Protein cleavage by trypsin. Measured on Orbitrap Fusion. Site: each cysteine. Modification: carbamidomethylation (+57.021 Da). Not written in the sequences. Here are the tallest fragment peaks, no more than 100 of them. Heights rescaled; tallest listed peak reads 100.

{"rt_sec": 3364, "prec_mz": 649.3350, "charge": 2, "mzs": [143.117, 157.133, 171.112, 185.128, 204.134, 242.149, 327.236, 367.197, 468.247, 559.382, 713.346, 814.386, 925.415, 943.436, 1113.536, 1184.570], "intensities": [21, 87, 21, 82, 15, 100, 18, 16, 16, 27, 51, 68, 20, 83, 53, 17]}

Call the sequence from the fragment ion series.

For precursor m/z 649.3350 and charge 2+: neutral mass 1296.655 Da.

y ladder, starting at 19.018 for water plus a proton, read from the C-terminus:
y2 204.134: +185.116 = a gap, perhaps G + K
y3 367.197: +163.063 = Y
y4 468.247: +101.050 = T
y? 713.346: +245.099 = a gap, perhaps M + N
y? 814.386: +101.040 = T
y? 943.436: +129.050 = E
y? 1113.536: +170.100 = a gap, perhaps A + V, or G + L/I
y? 1184.570: +71.034 = A
Going from the last y ion to the whole peptide (MH+): 113.09 = L/I

Reading the b ions from the N-terminus, with a proton (1.007) as the start:
b2 185.128: +184.121 = a gap, perhaps A + L/I
b3 242.149: +57.021 = G

From b 242.149, y 943.436 and the neutral mass: 113.09 = L/I

From these steps alone: LAGLET[gap 245.099]TY[gap 185.116]. Any L could be I.

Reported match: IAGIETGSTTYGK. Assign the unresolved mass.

GST accounts for the 245.099 gap (calc. 245.101).
GK accounts for the 185.116 gap (calc. 185.116).
Its calculated mass is 1296.656 Da, and the precursor gives 1296.655.

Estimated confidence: 99%
Explained peaks: y2 at 204.134; y3 at 367.197; y4 at 468.247; y7 at 713.346; y8 at 814.386; y9 at 943.436; y11 at 1113.536; y12 at 1184.570; b2 at 185.128; b3 at 242.149; y9-H2O at 925.415; a2 at 157.133; internal-GI-CO at 143.117; internal-GI at 171.112